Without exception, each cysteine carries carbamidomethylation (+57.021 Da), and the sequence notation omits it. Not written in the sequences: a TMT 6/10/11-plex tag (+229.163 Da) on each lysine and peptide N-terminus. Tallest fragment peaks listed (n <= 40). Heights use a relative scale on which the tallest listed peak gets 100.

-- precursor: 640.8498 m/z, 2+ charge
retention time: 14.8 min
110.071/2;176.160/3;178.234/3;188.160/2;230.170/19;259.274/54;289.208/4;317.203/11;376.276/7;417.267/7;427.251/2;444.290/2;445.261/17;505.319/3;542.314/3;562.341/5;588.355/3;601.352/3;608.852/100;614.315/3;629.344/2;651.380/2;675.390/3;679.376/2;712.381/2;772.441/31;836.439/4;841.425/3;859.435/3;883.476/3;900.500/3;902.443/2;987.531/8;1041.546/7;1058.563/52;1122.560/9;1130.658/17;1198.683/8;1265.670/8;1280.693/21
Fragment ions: y1 +K = 376.276, y2 +E = 505.319, y5 +PSM[Oxidation] = 836.439, b1 +S = 317.203, b2 +Q = 445.261, b3 +P = 542.314, b4 +S = 629.344, y3-CH4SO = 588.355, y4-CH4SO = 675.390, y5-CH4SO = 772.441, y6-CH4SO = 900.500, b2-H2O = 427.251, b5-CH4SO = 712.381, b6-CH4SO = 841.425, a1 = 289.208, a2 = 417.267, a4 = 601.352, precursor-CH4SO++ = 608.852, precursor = 1280.693, cleaved tag = 230.170
Best hit: SQPSM[Oxidation]EK - 0.90
Theoretical neutral mass: 1279.6848 Da; Error: +0.2 ppm; Bonds covered: 6 of 6; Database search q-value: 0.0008; From protein: Putative ABC transporter substrate-binding lipoprotein YhfQ (yhfQ, C0SP94); Organism: Bacillus subtilis; Precursor neutral mass: 1279.685 Da

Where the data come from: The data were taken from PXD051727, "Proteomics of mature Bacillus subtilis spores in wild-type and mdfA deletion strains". The sample was obtained from Bacillus subtilis PY79. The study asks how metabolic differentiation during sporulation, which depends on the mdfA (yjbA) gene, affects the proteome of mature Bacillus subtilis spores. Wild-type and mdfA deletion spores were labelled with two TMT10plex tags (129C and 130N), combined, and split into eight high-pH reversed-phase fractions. Spores lysed in 8 M urea, reduced with TCEP, alkylated with chloroacetamide, digested with LysC and trypsin, C18 desalted, TMT10plex labelled, high-pH reversed-phase fractionated into 8 fractions; nano-UPLC C18 with Orbitrap Fusion Lumos HCD data-dependent acquisition. Digestion of the proteins employed trypsin.